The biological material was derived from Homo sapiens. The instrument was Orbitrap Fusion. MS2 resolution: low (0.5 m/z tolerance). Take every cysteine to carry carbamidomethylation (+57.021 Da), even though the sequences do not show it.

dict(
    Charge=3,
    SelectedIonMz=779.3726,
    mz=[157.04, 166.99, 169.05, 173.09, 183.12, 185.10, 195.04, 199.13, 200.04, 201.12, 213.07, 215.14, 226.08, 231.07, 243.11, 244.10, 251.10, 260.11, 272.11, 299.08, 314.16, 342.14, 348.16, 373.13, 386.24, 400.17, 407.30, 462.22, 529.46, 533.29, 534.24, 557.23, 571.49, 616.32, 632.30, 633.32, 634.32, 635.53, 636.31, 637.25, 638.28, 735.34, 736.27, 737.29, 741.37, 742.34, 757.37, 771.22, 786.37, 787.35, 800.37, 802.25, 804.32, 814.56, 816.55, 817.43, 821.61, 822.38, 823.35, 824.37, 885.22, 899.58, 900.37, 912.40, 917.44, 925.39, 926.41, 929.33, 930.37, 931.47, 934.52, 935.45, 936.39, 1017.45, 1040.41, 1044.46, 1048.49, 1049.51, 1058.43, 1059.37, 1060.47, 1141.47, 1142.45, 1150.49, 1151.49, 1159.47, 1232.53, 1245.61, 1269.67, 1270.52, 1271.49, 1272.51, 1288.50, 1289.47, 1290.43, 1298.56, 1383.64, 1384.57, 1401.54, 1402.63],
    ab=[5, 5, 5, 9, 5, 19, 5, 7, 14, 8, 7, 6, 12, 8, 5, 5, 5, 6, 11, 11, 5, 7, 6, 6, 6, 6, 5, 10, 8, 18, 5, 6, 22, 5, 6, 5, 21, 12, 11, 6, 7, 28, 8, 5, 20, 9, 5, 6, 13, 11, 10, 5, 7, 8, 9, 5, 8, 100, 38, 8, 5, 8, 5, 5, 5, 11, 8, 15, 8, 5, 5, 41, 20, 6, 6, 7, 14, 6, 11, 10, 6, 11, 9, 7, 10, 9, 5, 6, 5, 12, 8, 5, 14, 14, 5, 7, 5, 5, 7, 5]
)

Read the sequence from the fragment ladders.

The precursor's neutral mass is 2335.096 Da, given m/z 779.3726 and charge 3+.

Reading the y ions from the C-terminus, with water plus a proton (19.018) as the start:
y? 185.10: +166.08 = a gap of unknown composition
y? 348.16: +163.06 = Y
y? 462.22: +114.06 = N
y? 533.29: +71.07 = A
y? 634.32: +101.03 = T
y? 735.34: +101.02 = T
y? 822.38: +87.04 = S
y? 935.45: +113.07 = L/I
y? 1048.49: +113.04 = L/I
Between the last y ion and the whole peptide (MH+): 1287.61 = a gap of unknown composition

From the N-terminus, the b series, with one proton (1.007) as its origin:
b2 173.09: +172.08 = a gap, perhaps A + T, or D + G
b3 272.11: +99.02 = V
b4 386.24: +114.13 = N
b? 800.37: +414.13 = a gap of unknown composition
b? 929.33: +128.96 = E
b? 1058.43: +129.10 = E
b? 1159.47: +101.04 = T
b? 1288.50: +129.03 = E
b? 1401.54: +113.04 = L/I

That gives [gap 172.08]VN[gap 414.13]EETELLSTTANY[gap 166.08]; these steps do not settle the rest. I and L are not distinguished.

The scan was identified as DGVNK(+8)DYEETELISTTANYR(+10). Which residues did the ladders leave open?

- DG: calculated 172.048, observed 172.08
- K(+8)DY: calculated 414.199, observed 414.13
- R(+10): calculated 166.109, observed 166.08
Its calculated mass is 2335.093 Da, and the precursor gives 2335.096.

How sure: 0.99
Peaks accounted for: 185.10 is y1; 348.16 is y2; 462.22 is y3; 533.29 is y4; 634.32 is y5; 735.34 is y6; 822.38 is y7; 935.45 is y8; 1048.49 is y9; 741.37 is y19+++; 173.09 is b2; 272.11 is b3; 386.24 is b4; 800.37 is b7; 929.33 is b8; 1058.43 is b9; 1159.47 is b10; 1288.50 is b11; 1401.54 is b12; 616.32 is y5-H2O; 804.32 is y7-H2O; 917.44 is y8-H2O; 912.40 is b8-NH3; 1040.41 is b9-H2O; 1141.47 is b10-H2O; 1270.52 is b11-H2O; 244.10 is a3; 534.24 is y4 13C; 736.27 is y6 13C; 823.35 is y7 13C; 930.37 is b8 13C; 936.39 is y8 13C; 1049.51 is y9 13C; 1142.45 is b10-H2O 13C; 1289.47 is b11 13C; 1402.63 is b12 13C